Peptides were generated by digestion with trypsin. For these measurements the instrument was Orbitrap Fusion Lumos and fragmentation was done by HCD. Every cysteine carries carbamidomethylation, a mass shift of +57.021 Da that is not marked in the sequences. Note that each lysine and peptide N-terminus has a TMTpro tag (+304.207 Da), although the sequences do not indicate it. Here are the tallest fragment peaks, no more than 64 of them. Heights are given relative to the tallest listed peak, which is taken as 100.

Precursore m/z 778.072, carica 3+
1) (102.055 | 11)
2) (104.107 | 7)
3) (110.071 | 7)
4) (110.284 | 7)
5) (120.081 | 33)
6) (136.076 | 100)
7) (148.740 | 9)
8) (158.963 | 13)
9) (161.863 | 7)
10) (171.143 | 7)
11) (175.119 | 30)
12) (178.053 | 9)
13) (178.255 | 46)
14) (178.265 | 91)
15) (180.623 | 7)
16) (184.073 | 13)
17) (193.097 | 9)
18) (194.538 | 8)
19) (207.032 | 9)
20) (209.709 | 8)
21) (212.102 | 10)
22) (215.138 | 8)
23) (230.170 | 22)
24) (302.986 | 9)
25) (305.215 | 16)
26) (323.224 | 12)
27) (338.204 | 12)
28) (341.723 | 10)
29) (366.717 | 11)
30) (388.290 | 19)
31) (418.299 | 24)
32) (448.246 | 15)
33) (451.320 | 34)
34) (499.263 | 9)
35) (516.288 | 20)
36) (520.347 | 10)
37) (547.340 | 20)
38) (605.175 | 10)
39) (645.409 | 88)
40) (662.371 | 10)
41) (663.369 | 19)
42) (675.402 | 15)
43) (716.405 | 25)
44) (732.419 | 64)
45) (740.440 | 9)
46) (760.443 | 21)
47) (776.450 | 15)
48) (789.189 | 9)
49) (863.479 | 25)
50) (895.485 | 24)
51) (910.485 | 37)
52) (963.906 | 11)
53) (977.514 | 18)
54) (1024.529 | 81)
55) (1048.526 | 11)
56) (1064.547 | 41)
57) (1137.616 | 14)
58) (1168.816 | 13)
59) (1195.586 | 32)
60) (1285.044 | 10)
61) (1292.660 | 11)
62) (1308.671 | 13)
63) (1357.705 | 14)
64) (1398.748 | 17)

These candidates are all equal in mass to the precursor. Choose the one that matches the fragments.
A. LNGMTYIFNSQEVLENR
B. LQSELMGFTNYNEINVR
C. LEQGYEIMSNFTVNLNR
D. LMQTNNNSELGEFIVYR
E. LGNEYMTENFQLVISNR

Option: C; peptide: LEQGYEIMSNFTVNLNR. Counting the matched b and y ions gives 2 for A, 2 for B, 15 for C, 2 for D and 2 for E.

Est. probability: 99%
Fragment assignments:
* 102.055 = Imm-E
* 120.081 = Imm-F
* 136.076 = Imm-Y
* 175.119 = y1
* 305.215 = intact tag
* 418.299 = b1
* 499.263 = y4-NH3
* 516.288 = y4
* 547.340 = b2
* 675.402 = b3
* 716.405 = y6
* 732.419 = b4
* 863.479 = y7
* 895.485 = b5
* 977.514 = y8
* 1024.529 = b6
* 1064.547 = y9
* 1137.616 = b7
* 1195.586 = y10
* 1308.671 = y11